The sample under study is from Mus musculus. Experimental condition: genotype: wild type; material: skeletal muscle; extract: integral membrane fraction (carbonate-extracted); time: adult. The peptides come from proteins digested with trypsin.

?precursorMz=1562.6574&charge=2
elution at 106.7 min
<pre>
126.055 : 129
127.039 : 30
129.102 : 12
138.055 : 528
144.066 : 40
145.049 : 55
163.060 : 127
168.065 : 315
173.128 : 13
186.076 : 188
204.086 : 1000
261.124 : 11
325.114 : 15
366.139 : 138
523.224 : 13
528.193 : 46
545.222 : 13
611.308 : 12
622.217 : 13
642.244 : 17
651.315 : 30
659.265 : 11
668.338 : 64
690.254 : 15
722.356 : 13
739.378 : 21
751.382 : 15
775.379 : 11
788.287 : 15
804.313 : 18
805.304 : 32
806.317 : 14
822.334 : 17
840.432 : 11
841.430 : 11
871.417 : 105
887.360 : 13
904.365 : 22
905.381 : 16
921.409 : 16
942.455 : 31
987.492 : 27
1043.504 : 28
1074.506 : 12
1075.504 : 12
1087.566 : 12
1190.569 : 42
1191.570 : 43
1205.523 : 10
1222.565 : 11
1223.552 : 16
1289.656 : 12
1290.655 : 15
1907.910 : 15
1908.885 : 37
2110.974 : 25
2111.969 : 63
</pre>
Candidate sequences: {"SLDNDNYVFTAPYFN[Glycan:HexNAc2Hex5]K": "probable, 90%"}
Formula: C134H198N22O63 | Theoretical neutral mass: 3123.2966 Da | Explained intensity: 74% | Taxon: Mus musculus | Observed mass: 3123.300 Da | Residues whose order the peaks leave open: S1-D5, P12-K16
Ion assignments: {"y5": 668.338, "y6": 739.378, "y7": 840.432, "y8": 987.492, "b5": 545.222, "b6": 659.265, "b7": 822.334, "b8": 921.409, "y1-H2O": 129.102, "y5-NH3": 651.315, "y6-NH3": 722.356, "b6-NH3": 642.244, "b7-H2O": 804.313, "b7-NH3": 805.304, "b8-NH3": 904.365, "a2": 173.128, "HexNAc fragment": 138.055, "HexNAc fragment": 144.066, "HexNAc-2H2O": 168.065, "HexNAc-H2O": 186.076, "HexNAc": 204.086, "HexHexNAc": 366.139, "Hex2HexNAc": 528.193, "Y0": 1907.910, "Y1": 2110.974, "PY internal": 261.124, "y7 iso1": 841.430}